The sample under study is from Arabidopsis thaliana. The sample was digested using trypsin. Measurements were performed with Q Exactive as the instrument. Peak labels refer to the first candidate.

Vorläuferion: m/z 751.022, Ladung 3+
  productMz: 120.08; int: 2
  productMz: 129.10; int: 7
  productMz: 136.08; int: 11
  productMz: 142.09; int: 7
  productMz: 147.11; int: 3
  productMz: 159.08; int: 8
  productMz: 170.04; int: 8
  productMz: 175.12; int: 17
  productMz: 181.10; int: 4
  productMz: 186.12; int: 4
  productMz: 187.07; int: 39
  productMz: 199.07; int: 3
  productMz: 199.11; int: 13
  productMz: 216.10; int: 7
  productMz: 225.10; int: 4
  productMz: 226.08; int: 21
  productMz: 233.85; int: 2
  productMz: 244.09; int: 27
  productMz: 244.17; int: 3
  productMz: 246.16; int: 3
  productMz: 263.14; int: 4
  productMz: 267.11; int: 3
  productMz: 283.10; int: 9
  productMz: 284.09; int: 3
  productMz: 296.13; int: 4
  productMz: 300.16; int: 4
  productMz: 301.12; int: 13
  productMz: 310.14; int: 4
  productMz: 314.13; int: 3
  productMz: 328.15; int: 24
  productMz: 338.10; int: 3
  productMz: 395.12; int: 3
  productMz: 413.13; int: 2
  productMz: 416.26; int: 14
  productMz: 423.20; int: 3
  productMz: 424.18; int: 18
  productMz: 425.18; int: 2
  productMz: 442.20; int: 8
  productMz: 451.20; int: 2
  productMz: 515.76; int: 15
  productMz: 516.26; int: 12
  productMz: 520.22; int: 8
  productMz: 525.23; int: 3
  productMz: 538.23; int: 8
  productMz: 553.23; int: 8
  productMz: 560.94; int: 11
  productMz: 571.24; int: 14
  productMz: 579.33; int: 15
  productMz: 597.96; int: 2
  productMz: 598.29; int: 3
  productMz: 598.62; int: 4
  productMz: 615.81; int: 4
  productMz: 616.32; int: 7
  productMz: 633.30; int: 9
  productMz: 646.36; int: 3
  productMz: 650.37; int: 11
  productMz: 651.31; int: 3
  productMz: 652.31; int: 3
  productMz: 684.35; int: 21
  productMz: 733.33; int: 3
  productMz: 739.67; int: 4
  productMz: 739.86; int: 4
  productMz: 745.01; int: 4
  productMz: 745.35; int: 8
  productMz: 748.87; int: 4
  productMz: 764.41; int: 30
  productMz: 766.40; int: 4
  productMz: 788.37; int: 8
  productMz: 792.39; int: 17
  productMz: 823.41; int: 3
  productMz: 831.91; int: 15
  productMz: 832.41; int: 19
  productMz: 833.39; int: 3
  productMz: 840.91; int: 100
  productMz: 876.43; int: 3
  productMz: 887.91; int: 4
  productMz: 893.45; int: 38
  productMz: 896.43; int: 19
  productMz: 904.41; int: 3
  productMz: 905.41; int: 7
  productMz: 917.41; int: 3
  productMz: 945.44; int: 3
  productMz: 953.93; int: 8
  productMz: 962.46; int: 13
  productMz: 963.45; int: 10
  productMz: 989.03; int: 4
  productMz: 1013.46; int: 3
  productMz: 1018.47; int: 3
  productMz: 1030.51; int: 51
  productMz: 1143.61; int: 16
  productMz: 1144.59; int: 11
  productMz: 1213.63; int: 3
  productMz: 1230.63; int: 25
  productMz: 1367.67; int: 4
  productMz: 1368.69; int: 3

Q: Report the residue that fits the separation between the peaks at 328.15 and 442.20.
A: The separation is 114.05, consistent with asparagine (N) at residue mass 114.04.

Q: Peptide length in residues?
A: Length: 20 residues.

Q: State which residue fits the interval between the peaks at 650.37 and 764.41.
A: The spacing comes out at 114.04. That corresponds to asparagine (N), residue mass 114.04.

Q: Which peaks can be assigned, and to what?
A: 175.12 [y1]; 246.16 [y2]; 416.26 [y4]; 579.33 [y5]; 650.37 [y6]; 764.41 [y7]; 893.45 [y8]; 1030.51 [y9]; 515.76 [y9^2]; 1143.61 [y10]; 1230.63 [y11]; 615.81 [y11^2]; 1367.67 [y12]; 684.35 [y12^2]; 748.87 [y13^2]; 792.39 [y14^2]; 840.91 [y15^2]; 962.46 [y17^2]; 142.09 [b1]; 199.11 [b2]; 328.15 [b3]; 442.20 [b4]; 571.24 [b5]; 876.43 [y8-17]; 739.86 [y13-18^2]; 831.91 [y15-18^2]; 832.41 [y15-17^2]; 896.43 [y16-18^2]; 953.93 [y17-17^2]; 1018.47 [y18-17^2]; 181.10 [b2-18]; 310.14 [b3-18]; 424.18 [b4-18]; 553.23 [b5-18]; 300.16 [a3]; 745.01 [parent-18^3]; 745.35 [parent-17^3]; 159.08 [internal GE-28]; 187.07 [internal GE]; 216.10 [internal EN-28]; 225.10 [internal HS]; 226.08 [internal EN-18]; 244.09 [internal EN]; 267.11 [internal EH]; 283.10 [internal GEN-18]; 296.13 [internal EPS-18]; 301.12 [internal GEN]; 314.13 [internal EPS]; 451.20 [internal PSEH]; 538.23 [internal PSEHS]; 651.31 [internal PSEHSI]; 136.08 [imm Y]

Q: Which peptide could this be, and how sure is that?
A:
  (fo)-IGENEPSEHSIHENAYGLAR, 0.85

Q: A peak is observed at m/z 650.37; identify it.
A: For m/z 650.37, the assignment is y6: the last 6 residues (AYGLAR), charge 1+.

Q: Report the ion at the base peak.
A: Assignment for m/z 840.91: y15^2, i.e. the last 15 residues (PSEHSIHENAYGLAR), charge 2+.

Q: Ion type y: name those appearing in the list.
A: y1, y2, y4, y5, y6, y7, y8, y9, y10, y11, y12, y13, y14, y15 and y17.

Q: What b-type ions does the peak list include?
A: b1, b2, b3, b4 and b5.